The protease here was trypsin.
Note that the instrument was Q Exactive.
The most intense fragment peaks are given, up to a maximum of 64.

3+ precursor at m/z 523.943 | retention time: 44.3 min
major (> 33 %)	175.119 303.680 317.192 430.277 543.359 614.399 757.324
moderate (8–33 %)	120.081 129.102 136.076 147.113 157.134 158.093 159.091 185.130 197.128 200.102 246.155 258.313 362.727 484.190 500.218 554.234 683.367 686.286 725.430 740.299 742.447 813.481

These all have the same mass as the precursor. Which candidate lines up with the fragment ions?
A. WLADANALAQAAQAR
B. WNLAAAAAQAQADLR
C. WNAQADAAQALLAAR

Best fit: C
How many b and y ions match? 2 for A, 1 for B and 11 for C.

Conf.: 0.99
Ion assignments: 157.13 int. AL-CO; 158.09 y1-NH3; 159.09 immonium W; 175.12 y1; 185.13 int. AL; 200.10 int. AQ; 246.16 y2; 317.19 y3; 430.28 y4; 500.22 b4; 543.36 y5; 554.23 b5-NH3; 614.40 y6; 683.37 y14-H2O++; 686.29 b6; 725.43 y7-NH3; 740.30 b7-NH3; 742.45 y7; 757.32 b7; 813.48 y8